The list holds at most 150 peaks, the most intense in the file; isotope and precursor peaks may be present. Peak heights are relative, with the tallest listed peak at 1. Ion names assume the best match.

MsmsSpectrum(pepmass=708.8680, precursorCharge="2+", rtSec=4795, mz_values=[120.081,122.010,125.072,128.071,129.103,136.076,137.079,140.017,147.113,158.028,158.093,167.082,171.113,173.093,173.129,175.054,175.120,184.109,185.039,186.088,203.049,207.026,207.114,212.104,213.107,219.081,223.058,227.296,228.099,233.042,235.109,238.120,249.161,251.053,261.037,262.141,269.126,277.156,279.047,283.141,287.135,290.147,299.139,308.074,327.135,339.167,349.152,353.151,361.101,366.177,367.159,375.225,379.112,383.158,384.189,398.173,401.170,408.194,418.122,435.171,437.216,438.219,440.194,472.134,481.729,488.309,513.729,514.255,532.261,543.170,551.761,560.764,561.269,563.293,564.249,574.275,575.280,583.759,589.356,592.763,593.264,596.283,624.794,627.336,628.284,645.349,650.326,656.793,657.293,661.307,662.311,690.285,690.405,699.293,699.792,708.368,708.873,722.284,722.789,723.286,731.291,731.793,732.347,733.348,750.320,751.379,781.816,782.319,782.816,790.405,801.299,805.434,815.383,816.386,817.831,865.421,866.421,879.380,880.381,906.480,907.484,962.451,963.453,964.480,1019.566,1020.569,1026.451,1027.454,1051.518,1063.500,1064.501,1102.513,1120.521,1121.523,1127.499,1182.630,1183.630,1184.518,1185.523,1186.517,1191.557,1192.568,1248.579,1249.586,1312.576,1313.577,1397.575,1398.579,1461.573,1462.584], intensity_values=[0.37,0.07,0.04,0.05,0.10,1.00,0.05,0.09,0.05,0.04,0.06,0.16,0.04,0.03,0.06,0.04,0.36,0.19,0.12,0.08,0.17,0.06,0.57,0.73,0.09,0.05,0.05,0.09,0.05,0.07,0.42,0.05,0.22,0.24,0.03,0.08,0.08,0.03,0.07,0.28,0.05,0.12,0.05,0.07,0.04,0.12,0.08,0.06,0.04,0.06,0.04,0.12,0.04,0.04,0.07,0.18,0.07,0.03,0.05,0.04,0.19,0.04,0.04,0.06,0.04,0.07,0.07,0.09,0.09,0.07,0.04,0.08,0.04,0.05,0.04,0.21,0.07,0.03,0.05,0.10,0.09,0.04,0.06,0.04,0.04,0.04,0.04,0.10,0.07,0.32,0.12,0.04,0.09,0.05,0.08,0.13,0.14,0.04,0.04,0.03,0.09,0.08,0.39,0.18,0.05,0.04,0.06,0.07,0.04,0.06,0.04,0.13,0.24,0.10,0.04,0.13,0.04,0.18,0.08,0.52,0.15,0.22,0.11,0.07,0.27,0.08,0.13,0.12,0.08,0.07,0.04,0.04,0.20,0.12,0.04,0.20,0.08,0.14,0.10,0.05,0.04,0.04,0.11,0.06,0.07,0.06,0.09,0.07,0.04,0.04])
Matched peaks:
mz,ion
147.113,y1 +K
262.141,y2 +D
375.225,y3 +L
488.309,y4 +I
589.356,y5 +T
690.405,y6 +T
805.434,y7 +D
906.480,y8 +T
1019.566,y9 +I
1182.630,y10 +Y
235.109,b2 +AY
398.173,b3 +Y
129.103,y1-18
207.114,a2
708.873,precursor(2+)
136.076,Imm-Y
137.079,Imm-Y iso1
907.484,y8 iso1
1020.569,y9 iso1
1183.630,y10 iso1
Sequences that fit:
  AYYITDTTILDK | 0.99
Calculated monoisotopic mass: 1415.7184 Da | Precursor error: +2.1 ppm | Share of listed intensity explained: 27% | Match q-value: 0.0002 | Neutral mass: 1415.721 Da | Stretches of unproven order: A1-Y2

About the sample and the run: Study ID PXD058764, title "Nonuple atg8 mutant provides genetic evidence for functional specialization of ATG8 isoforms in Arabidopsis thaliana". Species of origin: Arabidopsis thaliana. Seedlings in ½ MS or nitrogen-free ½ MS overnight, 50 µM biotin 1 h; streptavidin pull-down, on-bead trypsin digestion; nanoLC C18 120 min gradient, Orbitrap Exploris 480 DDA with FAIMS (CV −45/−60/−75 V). The sample: strain: Col-0; material: seedlings, 7-day-old; extract: streptavidin pull-down of biotinylated proteins, on-bead trypsin digest. Digest: trypsin. The mass spectrometer used was Orbitrap Exploris 480, with HCD as the fragmentation method.